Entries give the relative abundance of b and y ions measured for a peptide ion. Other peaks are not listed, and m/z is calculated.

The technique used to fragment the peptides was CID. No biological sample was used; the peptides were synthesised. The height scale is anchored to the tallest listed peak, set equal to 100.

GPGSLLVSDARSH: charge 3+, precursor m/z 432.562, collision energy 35
155.081:7.00 b2,156.077:2.00 y1,
212.103:5.00 b3,235.627:26.00 y4^2,
243.109:1.00 y2,293.141:2.00 y5^2,
299.135:4.00 b4,336.657:15.00 y6^2,
386.191:18.01 y7^2,399.210:2.00 y3,
412.219:7.00 b5,442.733:13.00 y8^2,
470.247:8.00 y4,499.275:28.00 y9^2,
525.303:5.00 b6,542.791:10.00 y10^2,
570.804:2.00 b12^2,571.302:100.00 y11^2,
585.274:5.00 y5,619.828:2.00 y12^2,
624.372:3.00 b7,672.306:18.99 y6,
711.404:1.00 b8,771.374:6.00 y7,
826.430:5.00 b9

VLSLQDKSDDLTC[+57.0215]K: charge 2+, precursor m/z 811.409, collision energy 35
300.192:2.00 b3,307.143:10.00 y2,
408.191:12.00 y3,413.276:2.00 b4,
521.275:25.00 y4,541.334:5.00 b5,
605.274:3.00 y10^2,607.817:1.00 b11^2,
636.302:21.00 y5,656.361:8.00 b6,
661.816:12.00 y11^2,705.332:100.00 y12^2,
738.356:4.00 b13^2,751.329:7.00 y6,
761.875:17.00 y13^2,784.456:7.00 b7,
838.361:27.00 y7,871.488:4.00 b8,
966.456:31.01 y8,986.515:21.00 b9,
1081.483:29.00 y9,1101.542:35.01 b10,
1209.542:10.00 y10,1214.626:7.00 b11,
1315.674:8.00 b12,1322.626:4.00 y11,
1409.658:9.00 y12,1475.705:4.00 b13

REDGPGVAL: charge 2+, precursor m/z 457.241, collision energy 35
132.102:4.00 y1,203.139:48.00 y2,
356.175:18.01 b7^2,391.693:79.98 b8^2,
401.178:3.00 b3,612.274:3.00 b6,
711.342:100.00 b7,782.379:30.00 b8

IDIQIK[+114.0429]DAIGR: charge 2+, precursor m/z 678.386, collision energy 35
229.118:3.00 b2,232.140:20.00 y2,
342.202:7.00 b3,345.224:14.00 y3,
387.217:1.00 y6^2,416.262:18.01 y4,
443.759:2.00 y7^2,470.261:18.99 b4,
507.788:12.00 y8^2,531.289:38.99 y5,
562.819:1.00 b9^2,564.330:100.00 y9^2,
583.345:18.99 b5,621.844:37.01 y10^2,
773.426:64.01 y6,825.483:14.00 b6,
886.510:48.00 y7,940.510:9.00 b7,
1011.547:9.00 b8,1014.569:17.00 y8,
1124.631:26.00 b9,1127.653:3.00 y9,
1181.652:6.00 b10

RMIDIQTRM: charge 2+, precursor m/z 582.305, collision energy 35
401.233:3.64 b3,407.207:1.82 y3,
507.779:14.55 b8^2,516.260:92.72 b4,
535.266:3.64 y4,629.344:7.28 b5,
648.350:100.00 y5,757.403:12.73 b6,
763.377:5.45 y6,858.450:3.64 b7,
876.461:7.28 y7,1007.501:9.09 y8

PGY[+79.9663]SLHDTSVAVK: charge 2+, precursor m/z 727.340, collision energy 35
246.181:7.00 y2,302.687:3.00 y6^2,
317.218:14.00 y3,360.200:2.00 y7^2,
368.147:2.00 b6^2,398.111:22.00 b3,
416.287:9.00 y4,425.660:9.00 b7^2,
428.730:2.00 y8^2,476.184:12.00 b8^2,
485.143:7.00 b4,503.319:10.00 y5,
519.700:7.00 b9^2,528.788:4.00 y10^2,
569.234:14.00 b10^2,598.227:18.99 b5,
604.366:85.99 y6,604.753:16.00 b11^2,
650.303:20.00 y11^2,654.287:22.00 b12^2,
678.813:27.00 y12^2,719.393:100.00 y7,
735.286:13.00 b6,850.313:38.99 b7,
856.452:34.01 y8,951.361:10.00 b8,
969.536:10.00 y9,1038.393:4.00 b9,
1056.568:11.00 y10,1137.461:9.00 b10,
1208.498:29.00 b11,1299.598:1.00 y11,
1307.567:28.00 b12,1356.620:1.00 y12

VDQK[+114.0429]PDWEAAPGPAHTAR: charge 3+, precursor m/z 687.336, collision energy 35
215.103:1.00 b2,242.635:1.00 y4^2,
326.680:8.00 y6^2,341.680:1.00 b5^2,
343.161:4.00 b3,347.204:4.00 y3,
355.191:6.00 y7^2,399.193:2.00 b6^2,
403.717:54.00 y8^2,439.236:11.00 y9^2,
474.754:4.00 y10^2,484.263:7.00 y4,
492.233:1.00 b7^2,539.275:3.00 y11^2,
555.300:4.00 y5,556.754:3.00 b8^2,
585.299:29.00 b4,592.273:6.00 b9^2,
627.791:14.00 b10^2,632.315:14.00 y12^2,
652.353:16.00 y6,676.318:3.00 b11^2,
709.374:11.00 y7,738.355:56.98 y14^2,
753.355:1.00 b13^2,788.873:1.00 b14^2,
797.379:3.00 b6,806.427:100.00 y8,
857.403:2.00 b15^2,859.424:20.00 y15^2,
877.464:8.00 y9,907.926:2.00 b16^2,
923.453:4.00 y16^2,943.445:2.00 b17^2,
948.501:5.00 y10,980.967:2.00 y17^2,
983.458:1.00 b7,1112.501:2.00 b8,
1183.538:4.00 b9,1254.575:16.00 b10

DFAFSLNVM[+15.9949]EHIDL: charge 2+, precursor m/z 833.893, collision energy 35
263.103:5.63 b2,334.140:14.09 b3,
360.213:1.41 y3,481.208:8.45 b4,
497.272:5.63 y4,550.276:4.23 y9^2,
568.240:7.04 b5,593.792:2.82 y10^2,
626.314:8.45 y5,654.290:14.09 b11^2,
667.326:11.27 y11^2,681.324:12.67 b6,
702.845:16.91 y12^2,710.832:11.27 b12^2,
768.345:100.00 b13^2,773.350:46.48 y6,
776.379:11.27 y13^2,795.367:11.27 b7,
872.418:21.13 y7,894.436:14.09 b8,
986.461:57.76 y8,1041.471:5.63 b9,
1099.545:22.53 y9,1170.514:4.23 b10,
1186.577:52.10 y10,1307.573:4.23 b11,
1333.646:9.86 y11,1404.683:2.82 y12,
1420.657:2.82 b12

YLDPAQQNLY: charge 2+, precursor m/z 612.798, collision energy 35
182.081:18.05 y1,277.155:9.72 b2,
295.165:8.33 y2,392.182:63.86 b3,
409.208:11.11 y3,489.234:4.17 b4,
537.267:52.75 y4,560.271:29.15 b5,
665.325:19.44 y5,688.330:66.64 b6,
816.389:37.49 b7,833.415:70.78 y7,
930.432:41.66 b8,948.442:2.78 y8,
1043.516:100.00 b9

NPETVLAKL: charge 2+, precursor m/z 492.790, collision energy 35
212.103:7.69 b2,260.197:19.23 y2,
331.234:15.38 y3,341.146:3.85 b3,
387.242:3.85 y7^2,427.243:100.00 b8^2,
435.768:88.48 y8^2,442.193:7.69 b4,
444.318:26.93 y4,541.262:7.69 b5,
543.386:11.54 y5,644.434:23.07 y6,
654.346:15.38 b6,725.383:42.31 b7,
773.477:11.54 y7,853.478:30.76 b8